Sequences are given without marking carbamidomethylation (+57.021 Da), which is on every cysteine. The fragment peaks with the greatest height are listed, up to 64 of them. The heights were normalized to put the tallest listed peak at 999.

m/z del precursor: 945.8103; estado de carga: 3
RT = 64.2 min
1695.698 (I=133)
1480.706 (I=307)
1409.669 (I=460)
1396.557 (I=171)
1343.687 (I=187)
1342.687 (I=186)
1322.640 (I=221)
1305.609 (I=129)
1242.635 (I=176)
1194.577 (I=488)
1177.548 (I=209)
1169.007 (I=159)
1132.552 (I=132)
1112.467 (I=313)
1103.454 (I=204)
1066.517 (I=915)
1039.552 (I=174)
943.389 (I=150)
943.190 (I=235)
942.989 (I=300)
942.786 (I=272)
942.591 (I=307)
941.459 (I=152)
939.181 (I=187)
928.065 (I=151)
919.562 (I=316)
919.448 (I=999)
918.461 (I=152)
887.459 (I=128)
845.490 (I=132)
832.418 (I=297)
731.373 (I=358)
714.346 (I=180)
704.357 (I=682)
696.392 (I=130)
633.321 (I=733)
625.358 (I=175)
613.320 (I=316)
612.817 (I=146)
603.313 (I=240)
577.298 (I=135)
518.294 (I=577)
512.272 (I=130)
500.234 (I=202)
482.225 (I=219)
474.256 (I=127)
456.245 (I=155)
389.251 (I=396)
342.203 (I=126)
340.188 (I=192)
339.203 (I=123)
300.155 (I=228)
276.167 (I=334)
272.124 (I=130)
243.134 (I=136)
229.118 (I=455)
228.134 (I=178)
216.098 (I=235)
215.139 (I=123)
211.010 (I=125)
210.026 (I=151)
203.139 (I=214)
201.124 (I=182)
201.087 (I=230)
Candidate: VELNFQPLETALASQQFSQAN(deam)EITR (confidence 0.99)
Modifications: deamidation on N21
Chemical formula: C124H195N33O43
Precursor mass error: +0.1 ppm
Cleavages seen: 18 of 24
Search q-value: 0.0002
Precursor neutral mass: 2834.409 Da
Order not fixed by the main ion series: V1-E2, P7-A11, T24-R25
Annotation: y8 (919.448), y9 (1066.517), y5 (633.321), y6 (704.357), y4 (518.294), y10 (1194.577), y12 (1409.669), b2 (229.118), y3 (389.251), b6 (731.373), y2 (276.167), y13 (1480.706), y7 (832.418), b5 (603.313), int. SQ (216.098), y11 (1322.640), y10-NH3 (1177.548), int. PLE (340.188), a2 (201.124), b6-NH3 (714.346), int. LN (228.134), b11 (1242.635), int. PLETAL (625.358), b4 (456.245), int. EL (243.134), int. PLETA (512.272), y11-NH3 (1305.609), b3 (342.203), int. IT (215.139), int. QPL (339.203)

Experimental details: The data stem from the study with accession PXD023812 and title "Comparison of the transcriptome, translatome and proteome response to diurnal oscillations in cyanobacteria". Sample: Synechocystis sp. PCC 6803 substr. GT-I. Sample details: strain: PCC 6803 substrain GT-I; material: cells; medium: BG-11; setting: turbidostat photobioreactor, artificial day-night light regime, 7% CO2. The peptides result from digestion with trypsin. Tandem mass spectra were obtained on Q Exactive HF by means of HCD fragmentation.